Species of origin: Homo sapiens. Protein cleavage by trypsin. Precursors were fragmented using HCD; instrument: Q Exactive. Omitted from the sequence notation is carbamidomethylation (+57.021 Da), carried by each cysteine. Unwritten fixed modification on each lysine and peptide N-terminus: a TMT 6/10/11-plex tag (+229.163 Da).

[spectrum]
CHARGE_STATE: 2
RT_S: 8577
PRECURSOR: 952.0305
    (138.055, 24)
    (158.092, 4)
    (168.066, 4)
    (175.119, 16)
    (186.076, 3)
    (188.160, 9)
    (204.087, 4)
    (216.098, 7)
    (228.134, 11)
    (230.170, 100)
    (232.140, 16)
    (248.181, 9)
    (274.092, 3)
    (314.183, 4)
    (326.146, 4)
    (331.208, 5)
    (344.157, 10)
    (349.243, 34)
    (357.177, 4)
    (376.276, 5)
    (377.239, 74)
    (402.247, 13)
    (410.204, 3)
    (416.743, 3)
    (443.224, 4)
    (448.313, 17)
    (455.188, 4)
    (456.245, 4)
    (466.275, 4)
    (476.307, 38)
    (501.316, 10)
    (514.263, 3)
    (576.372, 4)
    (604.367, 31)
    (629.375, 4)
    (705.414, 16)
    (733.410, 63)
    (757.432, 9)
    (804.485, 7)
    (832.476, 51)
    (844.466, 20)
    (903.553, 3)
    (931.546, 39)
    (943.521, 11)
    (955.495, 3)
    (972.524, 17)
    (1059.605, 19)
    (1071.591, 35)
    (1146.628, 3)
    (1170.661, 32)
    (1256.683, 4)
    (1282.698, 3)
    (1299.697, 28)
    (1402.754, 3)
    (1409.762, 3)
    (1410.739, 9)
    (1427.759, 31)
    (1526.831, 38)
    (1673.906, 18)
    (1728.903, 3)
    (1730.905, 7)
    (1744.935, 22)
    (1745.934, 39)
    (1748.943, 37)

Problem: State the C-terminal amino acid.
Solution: That is arginine (R).

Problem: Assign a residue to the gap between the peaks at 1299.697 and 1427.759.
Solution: Gap of 128.062 observed, consistent with residue mass 128.059 for glutamine (Q).

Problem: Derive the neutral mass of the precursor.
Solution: 1902.046 Da; that is (m/z − 1.00728) times 2.

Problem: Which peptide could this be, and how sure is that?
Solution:
1. FVQEVVQSQQVAVGR 0.99

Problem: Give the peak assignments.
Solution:
- 158.092: y1-NH3
- 175.119: y1
- 216.098: int QS
- 228.134: int VQ
- 230.170: intact tag
- 232.140: y2
- 314.183: y3-NH3
- 326.146: int QSQ-H2O
- 331.208: y3
- 344.157: int QSQ
- 349.243: a1
- 357.177: int VQE
- 377.239: b1
- 402.247: y4
- 443.224: int VQSQ
- 448.313: a2
- 456.245: int VQEV
- 476.307: b2
- 501.316: y5
- 576.372: a3
- 604.367: b3
- 629.375: y6
- 705.414: a4
- 733.410: b4
- 757.432: y7
- 804.485: a5
- 832.476: b5
- 844.466: y8
- 903.553: a6
- 931.546: b6
- 943.521: prec-NH3 2+
- 955.495: y9-NH3
- 972.524: y9
- 1059.605: b7
- 1071.591: y10
- 1146.628: b8
- 1170.661: y11
- 1256.683: b9-H2O
- 1299.697: y12
- 1402.754: b10
- 1409.762: y13-H2O
- 1410.739: y13-NH3
- 1427.759: y13
- 1526.831: y14

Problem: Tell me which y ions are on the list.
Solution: y1, y2, y3, y4, y5, y6, y7, y8, y9, y10, y11, y12, y13 and y14.

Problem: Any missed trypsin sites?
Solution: The peptide contains none.